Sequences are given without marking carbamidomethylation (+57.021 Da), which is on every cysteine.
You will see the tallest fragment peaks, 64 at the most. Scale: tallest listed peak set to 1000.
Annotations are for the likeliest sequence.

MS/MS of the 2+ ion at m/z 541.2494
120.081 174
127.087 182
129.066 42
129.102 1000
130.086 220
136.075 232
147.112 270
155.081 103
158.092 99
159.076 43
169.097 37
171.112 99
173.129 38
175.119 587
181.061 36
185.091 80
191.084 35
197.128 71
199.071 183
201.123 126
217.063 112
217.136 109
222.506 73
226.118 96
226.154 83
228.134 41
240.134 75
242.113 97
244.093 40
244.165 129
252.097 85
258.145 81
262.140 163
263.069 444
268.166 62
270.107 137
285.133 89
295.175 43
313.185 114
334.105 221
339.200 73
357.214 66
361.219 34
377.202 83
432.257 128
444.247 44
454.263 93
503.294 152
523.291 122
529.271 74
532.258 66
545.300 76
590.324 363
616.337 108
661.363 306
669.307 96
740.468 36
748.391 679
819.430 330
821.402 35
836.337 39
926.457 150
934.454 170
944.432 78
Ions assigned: 175.119 -> y1; 361.219 -> y3; 432.257 -> y4; 503.294 -> y5; 590.324 -> y6; 661.363 -> y7; 748.391 -> y8; 819.430 -> y9; 934.454 -> y10; 263.069 -> b2; 334.105 -> b3; 158.092 -> y1-NH3; 199.071 -> b2-CH4SO; 270.107 -> b3-CH4SO; 240.134 -> internal-ASV-H2O; 258.145 -> internal-ASV
Top hit: M(+15.99)DASASAASVR
Certainty: high, 99%
Mods: oxidation on M1 | Molecular formula: C41H72N14O18S | Mass error: -2.5 ppm | Bonds covered: 9 of 10 | Observed mass: 1080.484 Da

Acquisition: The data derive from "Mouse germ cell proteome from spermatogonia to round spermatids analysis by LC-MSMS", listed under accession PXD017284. Species of origin: Mus musculus. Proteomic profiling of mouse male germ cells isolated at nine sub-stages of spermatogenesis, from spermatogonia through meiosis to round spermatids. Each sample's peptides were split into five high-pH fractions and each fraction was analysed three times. The sample: material: male germ cells; time: round spermatids; fraction: fraction 1. Protease used: trypsin. Mass spectrometer Q Exactive HF, fragmentation HCD.